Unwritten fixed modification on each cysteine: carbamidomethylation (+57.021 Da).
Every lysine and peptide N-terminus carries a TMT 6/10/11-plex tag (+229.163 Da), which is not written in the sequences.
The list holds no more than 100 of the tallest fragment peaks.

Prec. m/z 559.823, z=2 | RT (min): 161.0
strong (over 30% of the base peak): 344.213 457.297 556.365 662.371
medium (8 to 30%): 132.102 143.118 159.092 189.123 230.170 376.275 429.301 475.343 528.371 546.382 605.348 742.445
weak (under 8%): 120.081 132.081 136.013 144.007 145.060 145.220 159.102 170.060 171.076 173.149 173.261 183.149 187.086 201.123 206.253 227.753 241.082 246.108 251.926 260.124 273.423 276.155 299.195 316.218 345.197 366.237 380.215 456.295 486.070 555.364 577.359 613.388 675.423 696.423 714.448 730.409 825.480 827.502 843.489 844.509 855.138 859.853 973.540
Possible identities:
1. NLVWTSGI (confident)
Explained intensity: 63%; Species: Homo sapiens; Precursor neutral mass: 1117.631 Da; Stretches of unproven order: none
What each peak is: y1 (132.102), y2 (189.123), y3 (276.155), b1 (344.213), b2 (457.297), b3 (556.365), b4 (742.445), b5 (843.489), b5-H2O (825.480), a1 (316.218), a2 (429.301), a3 (528.371), a4 (714.448), internal SG (145.060), internal TSG (246.108), immonium W (159.092), intact tag (230.170)

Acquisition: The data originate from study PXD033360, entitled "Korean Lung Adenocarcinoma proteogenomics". Sample source (organism): Homo sapiens. Experimental condition: material: lung tissue; clinical group: never-smoker lung adenocarcinoma without EGFR or ALK alteration; extract: tryptic peptides, high-pH reversed-phase fraction, global proteome; fraction: 12. Digestion protease: trypsin. The instrument in this experiment was Q Exactive; ions were fragmented by HCD.